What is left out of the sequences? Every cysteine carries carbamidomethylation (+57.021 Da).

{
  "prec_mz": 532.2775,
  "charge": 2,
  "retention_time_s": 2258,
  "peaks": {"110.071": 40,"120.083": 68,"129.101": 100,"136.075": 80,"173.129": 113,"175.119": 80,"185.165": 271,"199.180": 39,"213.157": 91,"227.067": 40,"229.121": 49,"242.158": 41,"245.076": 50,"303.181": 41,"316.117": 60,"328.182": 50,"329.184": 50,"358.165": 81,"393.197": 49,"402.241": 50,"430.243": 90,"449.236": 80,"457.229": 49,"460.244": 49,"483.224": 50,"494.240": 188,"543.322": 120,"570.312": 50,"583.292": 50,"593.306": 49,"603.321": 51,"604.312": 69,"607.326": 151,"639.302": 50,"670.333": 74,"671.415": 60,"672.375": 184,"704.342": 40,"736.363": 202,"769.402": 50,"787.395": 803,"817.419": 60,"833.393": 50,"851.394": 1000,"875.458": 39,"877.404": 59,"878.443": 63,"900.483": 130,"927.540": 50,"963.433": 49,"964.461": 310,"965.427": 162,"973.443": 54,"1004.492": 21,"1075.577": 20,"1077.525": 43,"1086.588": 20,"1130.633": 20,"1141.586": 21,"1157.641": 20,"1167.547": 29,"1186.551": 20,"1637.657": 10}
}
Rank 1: VLDELTM[Oxidation]AR (prob. 0.99)
Modifications: oxidation on M7 | Monoisotopic mass: 1062.5379 Da | Precursor mass error: +2.3 ppm | Share of listed intensity explained: 61% | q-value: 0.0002 | Residues whose order the peaks leave open: M7-A8
Identified fragments: y1 175.12; a2 185.17; b2 213.16; internal DE-18 227.07; internal DE 245.08; b3 328.18; y3 393.20; y4-64 430.24; b4 457.23; y4 494.24; y5-64 543.32; b5 570.31; y5 607.33; y6 736.36; y7-64 787.40; y7-18 833.39; y7 851.39; y8-64 900.48; y8 964.46

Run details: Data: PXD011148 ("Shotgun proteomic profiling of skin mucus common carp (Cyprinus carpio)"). Origin (species): Cyprinus carpio. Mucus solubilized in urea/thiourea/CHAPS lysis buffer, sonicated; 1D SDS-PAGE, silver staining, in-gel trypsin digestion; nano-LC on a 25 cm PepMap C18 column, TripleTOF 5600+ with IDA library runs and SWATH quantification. The sample: material: skin mucus; treatment: Ichthyophthirius multifiliis exposure by cohabitation; time: 9 days post-exposure; group: exposed 9 days. Proteolysis was carried out with trypsin. Spectra from TripleTOF 5600.